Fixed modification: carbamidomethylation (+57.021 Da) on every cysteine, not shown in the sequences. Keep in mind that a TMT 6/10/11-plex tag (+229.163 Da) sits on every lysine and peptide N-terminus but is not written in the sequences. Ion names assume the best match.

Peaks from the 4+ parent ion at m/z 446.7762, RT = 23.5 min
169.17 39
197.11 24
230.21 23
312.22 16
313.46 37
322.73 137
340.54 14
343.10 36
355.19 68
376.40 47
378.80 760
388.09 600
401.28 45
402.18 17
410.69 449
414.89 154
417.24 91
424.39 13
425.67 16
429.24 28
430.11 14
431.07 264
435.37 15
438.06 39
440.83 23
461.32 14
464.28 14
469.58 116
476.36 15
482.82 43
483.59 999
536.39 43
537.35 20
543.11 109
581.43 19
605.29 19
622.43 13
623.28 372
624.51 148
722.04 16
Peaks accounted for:
y(1) +K 376.40
y(2) +C 536.39
y(3) +S 623.28
y(5)++ +PV 410.69
b(4)++ 414.89
b(5)++ +H 483.59
b(5)+++ 322.73
b(7)+++ +PV 388.09
b(8)+++ +S 417.24
y(5)-H2O++ 401.28
y(2) isotope 537.35
Match: ALGKHPVSCK
Match confidence: very strong
Molecular formula: C71[13C]12H141N18[15N]3O19S; Theoretical neutral mass: 1783.0747 Da; Mass error: +0.6 ppm; Explained intensity: 60%; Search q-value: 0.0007; Order taken from the database: A1-K4, P6-V7

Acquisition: The sample originates from Homo sapiens. Sample conditions: run type: fraction series; material: hiPSC-derived pancreatic endocrine cells and adult pancreatic islets (mixed in TMT pool); extract: basic pH reversed-phase peptide fraction. Proteins were subjected to digestion with trypsin. The instrument in this experiment was Orbitrap Fusion; ions were fragmented by CID. Fragment m/z values are accurate only to about 0.5.